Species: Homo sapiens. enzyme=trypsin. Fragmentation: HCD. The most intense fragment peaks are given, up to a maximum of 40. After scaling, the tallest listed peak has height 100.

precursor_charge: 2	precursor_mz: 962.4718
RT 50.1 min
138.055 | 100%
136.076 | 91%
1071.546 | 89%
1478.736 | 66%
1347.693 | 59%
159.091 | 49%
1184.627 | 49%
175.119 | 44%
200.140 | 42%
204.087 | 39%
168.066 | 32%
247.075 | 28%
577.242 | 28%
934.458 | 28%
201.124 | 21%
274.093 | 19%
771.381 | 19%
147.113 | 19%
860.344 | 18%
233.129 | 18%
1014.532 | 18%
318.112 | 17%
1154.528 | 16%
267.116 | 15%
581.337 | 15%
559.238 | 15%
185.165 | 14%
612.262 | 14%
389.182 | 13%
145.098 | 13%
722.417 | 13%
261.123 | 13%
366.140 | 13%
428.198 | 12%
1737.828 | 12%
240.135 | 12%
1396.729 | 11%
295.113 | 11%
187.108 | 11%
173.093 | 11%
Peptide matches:
1) MDAKMYLGYEYVTAIR - 0.99
Modified residues: none | Formula: C87H134N20O25S2 | Mass error: +1.0 ppm | Matched intensity: 57% | Order not fixed by the main ion series: M1-D2, Y9-E10, Y11-I15
Fragment assignments:
- imm(Y), 136.08
- y9+, 1071.55
- y12+, 1478.74
- y11+, 1347.69
- y10+, 1184.63
- y1+, 175.12
- int AK, 200.14
- b2+, 247.08
- b5+, 577.24
- int VT, 201.12
- y8+, 1014.53
- b3+, 318.11
- int MY-CO, 267.12
- b5-H2O+, 559.24
- int TA-CO, 145.10
- y6+, 722.42
- b4-H2O+, 428.20
- int MY, 295.11
- int TA, 173.09